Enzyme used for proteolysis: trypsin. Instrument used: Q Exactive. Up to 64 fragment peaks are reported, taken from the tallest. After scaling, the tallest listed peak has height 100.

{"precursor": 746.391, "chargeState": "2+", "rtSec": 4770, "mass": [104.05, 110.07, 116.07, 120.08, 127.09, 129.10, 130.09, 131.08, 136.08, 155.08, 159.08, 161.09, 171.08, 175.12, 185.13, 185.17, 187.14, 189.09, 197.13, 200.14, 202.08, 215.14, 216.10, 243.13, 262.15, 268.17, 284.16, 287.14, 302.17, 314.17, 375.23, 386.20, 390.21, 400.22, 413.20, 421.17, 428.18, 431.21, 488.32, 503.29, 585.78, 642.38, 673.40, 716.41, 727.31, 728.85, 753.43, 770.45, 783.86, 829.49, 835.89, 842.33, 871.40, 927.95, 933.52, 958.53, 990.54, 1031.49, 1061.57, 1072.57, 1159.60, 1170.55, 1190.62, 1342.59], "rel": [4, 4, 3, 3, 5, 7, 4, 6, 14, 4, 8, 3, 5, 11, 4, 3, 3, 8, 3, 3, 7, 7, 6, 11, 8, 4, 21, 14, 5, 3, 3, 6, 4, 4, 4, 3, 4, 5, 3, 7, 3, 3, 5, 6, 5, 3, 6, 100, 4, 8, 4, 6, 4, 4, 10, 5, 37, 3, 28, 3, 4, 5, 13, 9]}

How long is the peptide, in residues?
The peptide is 14 residues long.

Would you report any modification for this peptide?
None to report.

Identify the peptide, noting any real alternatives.
STIEAGYPGILQSR
Match confidence: 99%

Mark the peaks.
770.45 y7+
990.54 y9+
1061.57 y10+
284.16 b3-H2O+
136.08 imm. Y
1190.62 y11+
243.13 int IE
175.12 y1+
933.52 y8+
189.09 b2+
262.15 y2+
503.29 y4+
215.14 int TI
216.10 int QS
753.43 y7-NH3+
673.40 y6+
302.17 b3+
127.09 int PG-CO
171.08 b2-H2O+
431.21 b4+
155.08 int PG
413.20 b4-H2O+
390.21 y3+
268.17 int PGI
314.17 int IEA
161.09 a2+
187.14 int TI-CO
197.13 int TI-H2O
421.17 int EAGY